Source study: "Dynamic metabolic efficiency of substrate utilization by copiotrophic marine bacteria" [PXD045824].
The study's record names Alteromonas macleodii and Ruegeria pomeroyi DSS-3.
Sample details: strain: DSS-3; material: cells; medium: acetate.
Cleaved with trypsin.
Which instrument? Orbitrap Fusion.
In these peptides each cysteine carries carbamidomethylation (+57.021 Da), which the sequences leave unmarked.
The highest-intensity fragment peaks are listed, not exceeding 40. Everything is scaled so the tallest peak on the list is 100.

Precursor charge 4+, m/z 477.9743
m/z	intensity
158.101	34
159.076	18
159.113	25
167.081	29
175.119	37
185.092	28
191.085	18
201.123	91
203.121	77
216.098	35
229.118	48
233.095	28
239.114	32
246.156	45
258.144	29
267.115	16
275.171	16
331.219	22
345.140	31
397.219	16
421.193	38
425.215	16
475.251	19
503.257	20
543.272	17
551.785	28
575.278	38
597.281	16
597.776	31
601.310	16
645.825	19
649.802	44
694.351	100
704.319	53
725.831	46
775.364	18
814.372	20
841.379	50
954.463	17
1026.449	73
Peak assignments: y2 275.17; y4 475.25; y7 814.37; y9 1026.45; y13²⁺ 725.83; y14²⁺ 775.36; b2 229.12; y2-NH3 258.14; a2 201.12; internal SVTH 425.22
Call: VEMVSVTHPDHSDAEQK
Match confidence: very likely, 90%
Mods: none; Molecular formula: C79H125N23O30S; Explained intensity: 28%; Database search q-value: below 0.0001; Organism: Ruegeria pomeroyi; Precursor neutral mass: 1907.868 Da; Order taken from the database: V1-E2, S5-H8, P9-D10, H11-D13, A14-E15, Q16-K17